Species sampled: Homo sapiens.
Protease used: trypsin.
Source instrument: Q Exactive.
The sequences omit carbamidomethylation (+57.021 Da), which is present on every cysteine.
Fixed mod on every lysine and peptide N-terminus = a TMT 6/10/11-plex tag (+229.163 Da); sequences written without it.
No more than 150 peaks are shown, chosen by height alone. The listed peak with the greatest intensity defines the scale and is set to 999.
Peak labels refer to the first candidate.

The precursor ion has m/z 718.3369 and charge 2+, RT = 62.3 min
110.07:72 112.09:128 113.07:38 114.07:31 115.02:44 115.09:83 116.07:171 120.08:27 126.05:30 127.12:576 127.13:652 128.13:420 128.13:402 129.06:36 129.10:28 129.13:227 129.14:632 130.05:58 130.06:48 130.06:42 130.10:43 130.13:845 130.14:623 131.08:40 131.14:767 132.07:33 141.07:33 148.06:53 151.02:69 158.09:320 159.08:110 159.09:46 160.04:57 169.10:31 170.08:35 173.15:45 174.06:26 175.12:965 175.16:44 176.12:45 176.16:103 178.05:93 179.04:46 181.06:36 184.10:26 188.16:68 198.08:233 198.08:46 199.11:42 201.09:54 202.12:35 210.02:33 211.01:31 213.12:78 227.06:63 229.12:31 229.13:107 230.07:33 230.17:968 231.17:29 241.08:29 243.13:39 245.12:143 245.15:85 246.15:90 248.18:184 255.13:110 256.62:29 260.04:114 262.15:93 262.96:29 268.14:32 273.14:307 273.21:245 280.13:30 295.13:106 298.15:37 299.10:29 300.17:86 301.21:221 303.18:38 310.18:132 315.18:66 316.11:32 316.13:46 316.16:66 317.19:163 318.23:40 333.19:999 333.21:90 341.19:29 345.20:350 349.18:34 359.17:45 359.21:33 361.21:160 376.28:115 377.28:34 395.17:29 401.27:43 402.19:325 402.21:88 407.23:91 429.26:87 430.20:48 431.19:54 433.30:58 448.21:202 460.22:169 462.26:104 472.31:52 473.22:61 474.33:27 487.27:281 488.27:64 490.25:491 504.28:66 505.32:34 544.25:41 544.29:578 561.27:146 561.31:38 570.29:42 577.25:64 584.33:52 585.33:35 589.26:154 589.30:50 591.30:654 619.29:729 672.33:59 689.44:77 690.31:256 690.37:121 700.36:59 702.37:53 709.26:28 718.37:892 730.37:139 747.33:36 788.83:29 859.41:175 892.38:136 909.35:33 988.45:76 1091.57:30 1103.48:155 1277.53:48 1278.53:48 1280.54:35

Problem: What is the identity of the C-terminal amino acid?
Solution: Residue: arginine (R).

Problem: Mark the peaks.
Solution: imm R-NH3 = 112.09 | reporter ion = 127.12 | reporter ion = 127.13 | reporter ion = 128.13 | reporter ion = 128.13 | reporter ion = 129.13 | reporter ion = 129.14 | reporter ion = 130.13 | reporter ion = 130.14 | reporter ion = 131.14 | y1-NH3 = 158.09 | imm W = 159.09 | y1 = 175.12 | y1 M+1 = 176.12 | tag ion = 230.17 | tag ion M+1 = 231.17 | y2-NH3 = 245.12 | y2 = 262.15 | a1 = 273.21 | b1 = 301.21 | y3-H2O = 315.18 | int EN(deam)A = 316.11 | y3-NH3 = 316.16 | y3 = 333.19 | a2 = 401.27 | b2 = 429.26 | y4-H2O = 430.20 | y4-NH3 = 431.19 | y4 = 448.21 | b3 = 544.29 | y5 = 577.25 | a4 = 702.37 | b4 = 730.37 | b5 = 859.41 | y7 = 892.38 | b6 = 988.45 | b7 = 1103.48

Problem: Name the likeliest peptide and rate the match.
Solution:
- AQDWEEN(deam)ASR [secure, 99%]

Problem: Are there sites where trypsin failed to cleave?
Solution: The peptide contains none.